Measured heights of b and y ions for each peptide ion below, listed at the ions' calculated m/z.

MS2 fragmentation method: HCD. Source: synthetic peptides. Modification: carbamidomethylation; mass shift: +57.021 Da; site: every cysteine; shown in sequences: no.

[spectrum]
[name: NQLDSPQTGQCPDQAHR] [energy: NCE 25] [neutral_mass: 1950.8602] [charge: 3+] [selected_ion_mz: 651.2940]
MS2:
175.119 ... 40 "y1"; 243.109 ... 539 "b2"; 256.140 ... 10 "y4^2+"; 312.178 ... 40 "y2"; 356.193 ... 160 "b3"; 362.180 ... 50 "y6^2+"; 383.215 ... 20 "y3"; 442.196 ... 60 "y7^2+"; 471.220 ... 40 "b4"; 506.225 ... 10 "y8^2+"
511.274 ... 40 "y4"; 534.736 ... 40 "y9^2+"; 558.252 ... 50 "b5"; 585.259 ... 70 "y10^2+"; 649.289 ... 10 "y11^2+"; 697.815 ... 500 "y12^2+"; 723.353 ... 190 "y6"; 741.331 ... 370 "y13^2+"; 783.363 ... 20 "b7"; 798.845 ... 669 "y14^2+"
855.387 ... 999 "y15^2+"; 883.384 ... 90 "y7"; 1011.443 ... 20 "y8"; 1068.464 ... 40 "y9"; 1069.491 ... 30 "b10"; 1169.512 ... 40 "y10"

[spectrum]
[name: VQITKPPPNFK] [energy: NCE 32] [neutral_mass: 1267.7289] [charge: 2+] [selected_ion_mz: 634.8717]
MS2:
147.113 ... 60 "y1"; 228.134 ... 639 "b2"; 294.181 ... 60 "y2"; 341.218 ... 120 "b3"; 350.195 ... 10 "y6^2+"; 408.224 ... 20 "y3"; 414.242 ... 20 "y7^2+"; 442.266 ... 70 "b4"; 505.277 ... 90 "y4"; 521.308 ... 50 "y9^2+"
585.338 ... 70 "y10^2+"; 602.330 ... 200 "y5"; 667.414 ... 20 "b6"; 699.382 ... 999 "y6"; 827.477 ... 120 "y7"; 928.525 ... 220 "y8"; 975.562 ... 20 "b9"; 1041.609 ... 280 "y9"

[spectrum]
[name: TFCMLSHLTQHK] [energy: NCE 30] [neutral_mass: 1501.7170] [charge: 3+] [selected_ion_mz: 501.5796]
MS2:
147.113 ... 100 "y1"; 249.123 ... 170 "b2"; 284.172 ... 80 "y2"; 382.214 ... 60 "y6^2+"; 409.154 ... 20 "b3"; 412.230 ... 20 "y3"; 425.730 ... 80 "y7^2+"; 482.272 ... 110 "y8^2+"; 513.278 ... 130 "y4"; 547.792 ... 280 "y9^2+"
610.284 ... 20 "b10^2+"; 626.362 ... 130 "y5"; 627.808 ... 999 "y10^2+"; 701.342 ... 200 "y11^2+"; 763.421 ... 100 "y6"; 850.453 ... 190 "y7"; 963.537 ... 110 "y8"

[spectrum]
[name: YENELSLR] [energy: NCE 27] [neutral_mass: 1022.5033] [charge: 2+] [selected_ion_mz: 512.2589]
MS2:
175.119 ... 40 "y1"; 288.203 ... 30 "y2"; 293.113 ... 390 "b2"; 366.206 ... 20 "y6^2+"; 375.235 ... 190 "y3"; 407.156 ... 50 "b3"; 488.319 ... 230 "y4"; 536.199 ... 50 "b4"; 617.362 ... 150 "y5"; 731.405 ... 999 "y6"
860.447 ... 240 "y7"

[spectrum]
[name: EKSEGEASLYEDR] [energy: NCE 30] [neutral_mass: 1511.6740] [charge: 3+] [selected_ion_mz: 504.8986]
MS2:
175.119 ... 130 "y1"; 258.145 ... 20 "b2"; 290.146 ... 180 "y2"; 291.630 ... 80 "y4^2+"; 345.177 ... 20 "b3"; 348.172 ... 30 "y5^2+"; 419.188 ... 310 "y3"; 531.241 ... 10 "b5"; 582.252 ... 999 "y4"; 660.284 ... 50 "b6"
695.336 ... 230 "y5"; 731.321 ... 50 "b7"; 782.368 ... 190 "y6"; 818.353 ... 80 "b8"; 853.405 ... 40 "y7"; 931.437 ... 20 "b9"

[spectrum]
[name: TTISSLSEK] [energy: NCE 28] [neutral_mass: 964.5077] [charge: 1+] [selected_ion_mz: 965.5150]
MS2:
147.113 ... 60 "y1"; 203.103 ... 70 "b2"; 276.155 ... 120 "y2"; 316.187 ... 120 "b3"; 363.187 ... 999 "y3"; 403.219 ... 120 "b4"; 476.271 ... 480 "y4"; 490.251 ... 130 "b5"; 563.304 ... 559 "y5"; 603.335 ... 150 "b6"
650.336 ... 949 "y6"; 690.367 ... 130 "b7"; 763.420 ... 320 "y7"; 819.409 ... 140 "b8"

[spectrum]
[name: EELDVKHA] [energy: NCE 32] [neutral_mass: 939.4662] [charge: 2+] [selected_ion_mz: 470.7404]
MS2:
227.114 ... 999 "y2"; 227.642 ... 50 "y4^2+"; 259.092 ... 270 "b2"; 285.156 ... 70 "y5^2+"; 341.698 ... 240 "y6^2+"; 355.209 ... 280 "y3"; 406.219 ... 30 "y7^2+"; 426.217 ... 110 "b7^2+"; 454.277 ... 330 "y4"; 569.304 ... 500 "y5"
682.388 ... 360 "y6"; 811.431 ... 40 "y7"